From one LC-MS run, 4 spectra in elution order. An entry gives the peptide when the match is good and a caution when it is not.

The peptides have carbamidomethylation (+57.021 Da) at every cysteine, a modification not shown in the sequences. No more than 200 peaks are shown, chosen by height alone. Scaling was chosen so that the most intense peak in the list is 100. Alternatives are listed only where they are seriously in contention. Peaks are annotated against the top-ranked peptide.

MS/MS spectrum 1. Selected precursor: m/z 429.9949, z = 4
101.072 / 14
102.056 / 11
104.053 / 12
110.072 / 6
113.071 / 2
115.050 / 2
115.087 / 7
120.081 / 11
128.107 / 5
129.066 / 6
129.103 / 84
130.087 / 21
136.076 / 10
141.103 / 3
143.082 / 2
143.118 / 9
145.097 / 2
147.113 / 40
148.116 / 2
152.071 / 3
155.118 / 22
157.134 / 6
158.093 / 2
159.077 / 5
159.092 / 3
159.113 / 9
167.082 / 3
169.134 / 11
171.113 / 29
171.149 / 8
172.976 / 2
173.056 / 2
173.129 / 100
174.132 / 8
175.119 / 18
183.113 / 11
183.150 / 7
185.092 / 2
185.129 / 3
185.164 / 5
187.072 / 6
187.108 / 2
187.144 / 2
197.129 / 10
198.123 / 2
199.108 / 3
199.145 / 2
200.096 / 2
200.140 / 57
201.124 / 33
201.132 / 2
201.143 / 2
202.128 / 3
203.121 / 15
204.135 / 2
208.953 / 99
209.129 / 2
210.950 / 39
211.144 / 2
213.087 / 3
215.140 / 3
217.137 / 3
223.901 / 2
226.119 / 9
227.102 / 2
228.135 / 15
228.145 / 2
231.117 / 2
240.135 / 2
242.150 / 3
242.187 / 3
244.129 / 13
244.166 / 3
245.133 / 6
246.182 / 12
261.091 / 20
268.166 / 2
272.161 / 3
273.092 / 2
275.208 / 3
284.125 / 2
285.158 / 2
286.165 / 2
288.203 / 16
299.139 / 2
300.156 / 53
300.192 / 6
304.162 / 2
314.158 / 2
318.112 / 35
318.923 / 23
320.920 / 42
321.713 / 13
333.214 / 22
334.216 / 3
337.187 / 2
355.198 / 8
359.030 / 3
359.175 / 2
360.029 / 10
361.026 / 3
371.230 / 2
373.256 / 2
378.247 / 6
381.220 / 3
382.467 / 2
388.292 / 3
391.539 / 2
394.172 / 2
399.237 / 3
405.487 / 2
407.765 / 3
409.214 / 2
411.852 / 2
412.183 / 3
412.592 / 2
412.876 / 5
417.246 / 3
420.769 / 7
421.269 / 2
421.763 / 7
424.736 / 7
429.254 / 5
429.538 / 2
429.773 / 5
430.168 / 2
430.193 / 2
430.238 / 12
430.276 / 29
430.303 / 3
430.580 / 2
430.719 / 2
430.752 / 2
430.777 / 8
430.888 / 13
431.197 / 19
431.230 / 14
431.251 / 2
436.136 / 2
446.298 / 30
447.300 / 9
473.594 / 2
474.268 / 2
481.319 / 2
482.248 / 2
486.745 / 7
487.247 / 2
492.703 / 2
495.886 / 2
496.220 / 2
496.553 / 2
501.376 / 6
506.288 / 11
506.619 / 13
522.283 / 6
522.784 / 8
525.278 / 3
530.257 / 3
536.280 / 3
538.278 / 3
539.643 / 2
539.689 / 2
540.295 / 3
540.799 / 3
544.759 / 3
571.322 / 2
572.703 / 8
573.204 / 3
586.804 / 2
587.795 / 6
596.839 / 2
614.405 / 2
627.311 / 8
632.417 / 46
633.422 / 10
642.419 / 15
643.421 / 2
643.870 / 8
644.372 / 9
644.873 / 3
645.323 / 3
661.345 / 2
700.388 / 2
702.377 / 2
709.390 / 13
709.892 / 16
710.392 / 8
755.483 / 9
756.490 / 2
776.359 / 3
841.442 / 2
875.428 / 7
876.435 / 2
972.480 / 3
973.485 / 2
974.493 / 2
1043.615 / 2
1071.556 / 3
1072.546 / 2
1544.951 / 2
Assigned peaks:
102.06 → Imm-E
104.05 → Imm-M
129.10 → y(1)-H2O
130.09 → y(1)-NH3
147.11 → y(1)
148.12 → y(1) 13C
173.13 → a(2)
174.13 → a(2) 13C
183.11 → b(2)-H2O
201.12 → b(2)
202.13 → b(2) 13C
215.14 → y(4)-NH3++
246.18 → y(2)
284.13 → GEP internal
300.19 → b(3)
321.71 → y(6)++
333.21 → y(3)
334.22 → y(3) 13C
355.20 → y(13)++++
391.54 → b(11)+++
446.30 → y(4)
447.30 → y(4) 13C
506.29 → y(14)+++
506.62 → y(14)+++ 13C
538.28 → b(10)++
586.80 → b(11)++
642.42 → y(6)
643.42 → y(6) 13C
643.87 → y(12)++
644.37 → y(12)++ 13C
644.87 → y(12)++ 13C2
700.39 → y(13)-H2O++
709.39 → y(13)++
709.89 → y(13)++ 13C
710.39 → y(13)++ 13C2
1043.62 → y(10)
ID: TVVMDKSKGEPVISVK
Confidence: 99%
Measured neutral mass: 1715.950 Da

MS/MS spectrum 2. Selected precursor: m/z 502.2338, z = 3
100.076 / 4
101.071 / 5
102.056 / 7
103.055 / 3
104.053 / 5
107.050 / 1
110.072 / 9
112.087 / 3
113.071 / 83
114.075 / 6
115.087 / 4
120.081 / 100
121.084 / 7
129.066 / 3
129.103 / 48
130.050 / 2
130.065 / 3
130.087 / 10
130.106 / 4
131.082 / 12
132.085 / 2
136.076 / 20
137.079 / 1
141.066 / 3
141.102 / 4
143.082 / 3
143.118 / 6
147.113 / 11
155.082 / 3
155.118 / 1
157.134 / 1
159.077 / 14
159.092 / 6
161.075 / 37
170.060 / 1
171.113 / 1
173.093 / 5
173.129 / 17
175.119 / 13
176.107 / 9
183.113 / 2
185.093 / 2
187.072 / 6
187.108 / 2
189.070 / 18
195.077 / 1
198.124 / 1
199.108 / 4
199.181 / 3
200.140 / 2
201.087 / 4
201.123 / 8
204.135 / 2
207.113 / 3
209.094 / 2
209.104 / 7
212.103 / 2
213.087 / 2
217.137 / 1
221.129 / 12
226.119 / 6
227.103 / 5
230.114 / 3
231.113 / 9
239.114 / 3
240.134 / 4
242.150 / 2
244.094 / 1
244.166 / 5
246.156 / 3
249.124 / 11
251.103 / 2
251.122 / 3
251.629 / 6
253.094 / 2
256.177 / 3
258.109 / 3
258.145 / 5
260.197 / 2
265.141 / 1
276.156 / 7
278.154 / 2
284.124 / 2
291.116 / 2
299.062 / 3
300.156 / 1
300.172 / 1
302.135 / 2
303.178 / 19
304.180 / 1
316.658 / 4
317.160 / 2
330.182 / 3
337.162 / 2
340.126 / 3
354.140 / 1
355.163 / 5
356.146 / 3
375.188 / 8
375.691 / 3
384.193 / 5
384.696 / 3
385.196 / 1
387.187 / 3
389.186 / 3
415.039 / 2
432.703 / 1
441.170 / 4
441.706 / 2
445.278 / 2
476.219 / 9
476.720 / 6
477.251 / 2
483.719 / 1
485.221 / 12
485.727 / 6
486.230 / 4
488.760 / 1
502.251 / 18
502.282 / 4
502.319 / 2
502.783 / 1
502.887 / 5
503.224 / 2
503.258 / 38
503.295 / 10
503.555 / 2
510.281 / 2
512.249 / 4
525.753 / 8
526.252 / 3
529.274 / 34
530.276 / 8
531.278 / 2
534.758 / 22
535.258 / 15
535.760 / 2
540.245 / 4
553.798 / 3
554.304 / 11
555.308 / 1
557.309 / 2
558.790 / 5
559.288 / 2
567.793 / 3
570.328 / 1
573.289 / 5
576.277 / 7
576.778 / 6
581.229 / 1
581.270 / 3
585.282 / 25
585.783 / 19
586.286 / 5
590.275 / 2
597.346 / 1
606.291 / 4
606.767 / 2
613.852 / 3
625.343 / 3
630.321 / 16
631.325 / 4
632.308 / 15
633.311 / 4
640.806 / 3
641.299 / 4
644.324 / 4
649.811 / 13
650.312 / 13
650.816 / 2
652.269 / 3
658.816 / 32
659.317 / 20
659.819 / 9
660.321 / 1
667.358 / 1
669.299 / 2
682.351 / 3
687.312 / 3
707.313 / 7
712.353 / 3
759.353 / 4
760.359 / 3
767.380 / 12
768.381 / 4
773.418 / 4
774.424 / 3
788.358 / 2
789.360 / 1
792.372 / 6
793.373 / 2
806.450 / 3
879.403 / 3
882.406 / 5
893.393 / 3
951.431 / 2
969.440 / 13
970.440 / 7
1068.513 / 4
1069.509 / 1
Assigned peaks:
101.07 → Imm-Q
102.06 → Imm-E
104.05 → Imm-M
110.07 → Imm-H
112.09 → Imm-R-NH3
120.08 → Imm-F
121.08 → Imm-F 13C
161.08 → a(2)
171.11 → TP-CO internal
173.13 → TV-CO internal
175.12 → y(1)
183.11 → TV-H2O internal
187.11 → VS internal
189.07 → b(2)
199.11 → TP internal
201.12 → TV internal
209.09 → PE-H2O internal
221.13 → FT-CO internal
227.10 → PE internal
230.11 → EQ-CO internal
231.11 → FT-H2O internal
239.11 → HT internal
249.12 → FT internal
253.09 → DH internal
258.11 → EQ internal
265.14 → y(4)++
284.12 → VSD-H2O internal
302.14 → VSD internal
303.18 → y(2)
304.18 → y(2) 13C
340.13 → SDH internal
354.14 → DHT internal
355.16 → PEQ internal
375.19 → y(6)-H2O++
375.69 → y(6)-H2O++ 13C
384.19 → y(6)++
384.70 → y(6)++ 13C
385.20 → y(6)++ 13C2
432.70 → y(7)-H2O++
441.17 → SDHT internal
441.71 → y(7)++
476.22 → y(8)-H2O++
476.72 → y(8)-H2O++ 13C
485.22 → y(8)++
485.73 → y(8)++ 13C
486.23 → y(8)++ 13C2
512.25 → y(4)-NH3
525.75 → y(9)-H2O++
526.25 → y(9)-H2O++ 13C
529.27 → y(4)
530.28 → y(4) 13C
531.28 → y(4) 13C2
534.76 → y(9)++
535.26 → y(9)++ 13C
535.76 → y(9)++ 13C2
576.28 → y(10)-H2O++
576.78 → y(10)-H2O++ 13C
585.28 → y(10)++
585.78 → y(10)++ 13C
586.29 → y(10)++ 13C2
630.32 → y(5)
631.33 → y(5) 13C
649.81 → y(11)-H2O++
650.31 → y(11)-H2O++ 13C
650.82 → y(11)-H2O++ 13C2
658.82 → y(11)++
659.32 → y(11)++ 13C
659.82 → y(11)++ 13C2
660.32 → y(11)++ 13C3
767.38 → y(6)
768.38 → y(6) 13C
882.41 → y(7)
951.43 → y(8)-H2O
969.44 → y(8)
970.44 → y(8) 13C
1068.51 → y(9)
1069.51 → y(9) 13C
ID: GMFTVSDHTPEQR
Confidence: 99%
Measured neutral mass: 1503.680 Da

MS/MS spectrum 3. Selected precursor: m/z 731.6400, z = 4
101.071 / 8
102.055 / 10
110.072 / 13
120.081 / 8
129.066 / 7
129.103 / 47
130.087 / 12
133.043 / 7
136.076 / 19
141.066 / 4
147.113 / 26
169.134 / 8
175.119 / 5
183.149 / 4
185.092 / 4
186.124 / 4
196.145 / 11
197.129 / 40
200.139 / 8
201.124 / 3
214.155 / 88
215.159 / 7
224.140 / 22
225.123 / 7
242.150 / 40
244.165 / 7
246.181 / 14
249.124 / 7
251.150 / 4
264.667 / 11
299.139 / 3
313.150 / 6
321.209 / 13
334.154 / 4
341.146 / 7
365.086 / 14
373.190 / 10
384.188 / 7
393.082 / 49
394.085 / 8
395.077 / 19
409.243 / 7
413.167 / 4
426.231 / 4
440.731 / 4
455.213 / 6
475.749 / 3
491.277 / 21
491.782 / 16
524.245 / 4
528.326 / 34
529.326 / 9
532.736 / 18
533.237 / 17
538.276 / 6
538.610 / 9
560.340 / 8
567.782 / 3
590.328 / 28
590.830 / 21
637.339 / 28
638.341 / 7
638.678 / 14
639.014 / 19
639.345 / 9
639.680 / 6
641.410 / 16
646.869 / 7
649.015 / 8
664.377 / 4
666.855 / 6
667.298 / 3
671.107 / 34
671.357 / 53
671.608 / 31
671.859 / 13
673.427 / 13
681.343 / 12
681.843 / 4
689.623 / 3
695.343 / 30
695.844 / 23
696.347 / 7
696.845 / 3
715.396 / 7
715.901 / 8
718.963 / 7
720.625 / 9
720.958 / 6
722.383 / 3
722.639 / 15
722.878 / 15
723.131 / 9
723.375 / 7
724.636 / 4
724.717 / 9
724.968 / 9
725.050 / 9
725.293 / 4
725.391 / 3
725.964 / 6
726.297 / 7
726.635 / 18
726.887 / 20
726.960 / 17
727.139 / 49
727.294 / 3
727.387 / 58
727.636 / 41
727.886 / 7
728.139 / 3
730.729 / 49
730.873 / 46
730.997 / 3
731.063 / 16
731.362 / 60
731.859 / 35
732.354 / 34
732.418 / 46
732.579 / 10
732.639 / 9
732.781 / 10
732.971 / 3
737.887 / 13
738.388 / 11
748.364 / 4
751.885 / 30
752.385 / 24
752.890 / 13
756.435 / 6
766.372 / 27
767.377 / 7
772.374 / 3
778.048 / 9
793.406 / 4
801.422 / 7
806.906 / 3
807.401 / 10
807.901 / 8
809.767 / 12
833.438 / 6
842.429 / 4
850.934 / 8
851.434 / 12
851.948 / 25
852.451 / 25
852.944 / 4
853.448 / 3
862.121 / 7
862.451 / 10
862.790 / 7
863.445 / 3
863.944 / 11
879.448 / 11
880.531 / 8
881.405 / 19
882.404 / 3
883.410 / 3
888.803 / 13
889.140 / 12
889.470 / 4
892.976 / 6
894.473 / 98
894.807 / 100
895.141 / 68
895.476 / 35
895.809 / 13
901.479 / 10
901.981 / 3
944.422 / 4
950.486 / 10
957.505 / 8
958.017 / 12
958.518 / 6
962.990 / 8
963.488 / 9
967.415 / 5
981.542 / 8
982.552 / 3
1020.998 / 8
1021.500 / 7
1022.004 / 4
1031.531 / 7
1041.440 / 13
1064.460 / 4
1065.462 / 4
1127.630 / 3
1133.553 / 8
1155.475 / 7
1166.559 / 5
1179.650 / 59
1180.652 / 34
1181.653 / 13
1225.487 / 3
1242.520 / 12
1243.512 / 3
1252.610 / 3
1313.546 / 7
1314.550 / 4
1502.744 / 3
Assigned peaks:
101.07 → a(1)
110.07 → Imm-H
129.07 → AG internal
129.10 → y(1)-H2O
130.09 → y(1)-NH3
147.11 → y(1)
185.09 → PS internal
201.12 → VT internal
214.16 → a(2)
215.16 → a(2) 13C
224.14 → b(2)-H2O
225.12 → b(2)-NH3
242.15 → b(2)
251.15 → HI internal
264.67 → y(4)++
313.15 → PSAG internal
321.21 → y(5)++
341.15 → PQD internal
409.24 → IPTP internal
426.23 → b(4)
491.28 → y(8)++
491.78 → y(8)++ 13C
528.33 → y(4)
529.33 → y(4) 13C
590.33 → y(10)++
590.83 → y(10)++ 13C
639.01 → y(17)+++
639.35 → y(17)+++ 13C
639.68 → y(17)+++ 13C2
641.41 → y(5)
646.87 → y(11)++
671.11 → y(25)++++
671.36 → y(25)++++ 13C
671.61 → y(25)++++ 13C2
671.86 → y(25)++++ 13C3
715.40 → y(12)++
715.90 → y(12)++ 13C
726.89 → prec-H2O++++
727.14 → prec-NH3++++
727.39 → prec-NH3++++ 13C
727.64 → prec-NH3++++ 13C2
727.89 → prec-NH3++++ 13C3
748.36 → b(8)-H2O
756.44 → y(6)
766.37 → b(8)
767.38 → b(8) 13C
801.42 → y(14)++
806.91 → b(16)-H2O++
807.40 → b(16)-NH3++
807.90 → b(16)-NH3++ 13C
851.95 → y(15)++
852.45 → y(15)++ 13C
862.12 → y(24)+++
862.45 → y(24)+++ 13C
862.79 → y(24)+++ 13C2
863.94 → b(17)-NH3++
892.98 → y(16)-NH3++
894.47 → b(9)
895.48 → b(9) 13C
901.48 → y(16)++
901.98 → y(16)++ 13C
958.02 → y(17)++
958.52 → y(17)++ 13C
962.99 → b(19)-NH3++
963.49 → b(19)-NH3++ 13C
981.54 → y(8)
982.55 → y(8) 13C
1179.65 → y(10)
1180.65 → y(10) 13C
1181.65 → y(10) 13C2
ID: QLPSAGPDKNLVTGDHIPTPQDLPQRK via the M+1 peak
Confidence: 50%
Could also be: QLPSAGPDKN[Deamidated]LVTGDHIPTPQDLPQRK 40%
Deamidation and a 13C precursor both add about 1 Da.
Measured neutral mass: 2922.531 Da (M+1 peak)

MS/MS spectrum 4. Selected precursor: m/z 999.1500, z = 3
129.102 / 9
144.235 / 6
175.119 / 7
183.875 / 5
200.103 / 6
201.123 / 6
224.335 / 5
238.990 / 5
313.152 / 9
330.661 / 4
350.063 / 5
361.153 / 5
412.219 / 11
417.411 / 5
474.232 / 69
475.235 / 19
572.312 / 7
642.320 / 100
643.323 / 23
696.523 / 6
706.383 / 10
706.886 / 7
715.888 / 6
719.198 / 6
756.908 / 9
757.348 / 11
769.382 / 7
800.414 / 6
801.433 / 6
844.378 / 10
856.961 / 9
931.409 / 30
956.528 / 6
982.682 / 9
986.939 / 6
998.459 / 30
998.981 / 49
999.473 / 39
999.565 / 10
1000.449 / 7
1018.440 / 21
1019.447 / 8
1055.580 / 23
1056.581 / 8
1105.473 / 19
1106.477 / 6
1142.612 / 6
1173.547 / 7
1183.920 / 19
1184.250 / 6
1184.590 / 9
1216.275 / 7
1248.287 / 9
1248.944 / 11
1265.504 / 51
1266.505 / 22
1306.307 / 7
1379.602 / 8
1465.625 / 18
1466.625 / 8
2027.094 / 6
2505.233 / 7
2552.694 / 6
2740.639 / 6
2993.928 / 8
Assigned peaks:
175.12 → y(1)
201.12 → b(2)
313.15 → y(6)-NH3++
361.15 → SLC internal
412.22 → PGASV internal
474.23 → y(4)
475.24 → y(4) 13C
642.32 → y(6)
643.32 → y(6) 13C
706.38 → b(15)-H2O++
706.89 → b(15)-H2O++ 13C
756.91 → b(16)-H2O++
757.35 → y(7)
800.41 → b(17)-H2O++
844.38 → y(8)
856.96 → b(18)-H2O++
931.41 → y(9)
1018.44 → y(10)
1019.45 → y(10) 13C
1055.58 → b(11)
1056.58 → b(11) 13C
1105.47 → y(11)
1106.48 → y(11) 13C
1142.61 → b(12)
1265.50 → y(12)
1266.51 → y(12) 13C
1465.63 → y(14)
1466.63 → y(14) 13C
ID: VTSLRSPGASVSSSLTSLCSSSSDPAPSDR
Confidence: 90%
Measured neutral mass: 2994.428 Da

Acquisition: The sample material stems from Homo sapiens. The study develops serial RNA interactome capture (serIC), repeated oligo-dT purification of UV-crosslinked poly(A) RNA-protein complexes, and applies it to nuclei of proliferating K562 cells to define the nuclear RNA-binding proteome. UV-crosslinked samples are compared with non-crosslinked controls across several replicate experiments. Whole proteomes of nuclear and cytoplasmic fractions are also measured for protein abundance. K562 nuclei, UV-crosslinked (0.4 J/cm2) or not; serial poly(A) capture, RNase digestion; trypsin; direct injection or SAX pH fractions (or SCX for nuclear/cytoplasmic proteomes); nanoLC C18 180 min, Q Exactive Plus, DDA top12. The sample: strain: K562; material: cytoplasmic fraction; extract: total protein; method: nanoLC-MS/MS Q Exactive Plus, data-dependent. Digestion: trypsin. The experiment used HCD for fragmentation.